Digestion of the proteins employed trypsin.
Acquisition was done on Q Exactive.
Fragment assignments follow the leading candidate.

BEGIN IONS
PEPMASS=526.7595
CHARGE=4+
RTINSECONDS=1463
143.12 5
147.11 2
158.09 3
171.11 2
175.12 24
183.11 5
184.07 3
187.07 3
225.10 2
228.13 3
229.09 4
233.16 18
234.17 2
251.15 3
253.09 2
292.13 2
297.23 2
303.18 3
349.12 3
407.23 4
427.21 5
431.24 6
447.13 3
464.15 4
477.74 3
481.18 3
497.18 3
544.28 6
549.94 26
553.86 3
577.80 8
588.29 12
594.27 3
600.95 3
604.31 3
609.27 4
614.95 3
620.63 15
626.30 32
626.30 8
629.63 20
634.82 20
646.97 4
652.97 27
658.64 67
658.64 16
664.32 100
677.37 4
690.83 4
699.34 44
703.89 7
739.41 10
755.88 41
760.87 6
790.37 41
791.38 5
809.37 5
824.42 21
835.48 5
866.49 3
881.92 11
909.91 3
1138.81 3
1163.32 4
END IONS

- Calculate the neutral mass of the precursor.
  It comes to 2103.009 Da, via (m/z − 1.00728) × 4.

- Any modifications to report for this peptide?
  The answer is no.

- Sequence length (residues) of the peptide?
  A total of 17 residues.

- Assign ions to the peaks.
  * 175.12 = y1 +R
* 427.21 = y3 +HD
* 477.74 = y7^2
* 577.80 = y9^2 +VT
* 634.82 = y10^2 +N
* 699.34 = y11^2 +E
* 755.88 = y12^2 +L
* 824.42 = y13^2 +H
* 549.94 = y13^3
* 881.92 = y14^2 +D
* 588.29 = y14^3
* 626.30 = y15^3 +N
* 664.32 = y16^3 +N
* 228.13 = b2 +IN
* 594.27 = b5 +NDH
* 158.09 = y1-17
* 690.83 = y11-17^2
* 225.10 = int(DH-28)
* 229.09 = int(NN)
* 251.15 = int(HL)
* 253.09 = int(DH)
* 481.18 = int(NNDH)

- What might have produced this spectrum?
  * INNDHLENVTLREEHDR (confidence 99%)

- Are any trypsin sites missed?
  Yes, 1; the enzyme did not cut after R12.

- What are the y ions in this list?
  y1, y3, y7, y9, y10, y11, y12, y13, y14, y15 and y16.

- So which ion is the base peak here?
  m/z 664.32 represents y16^3, namely the last 16 residues (NNDHLENVTLREEHDR), charge 3+.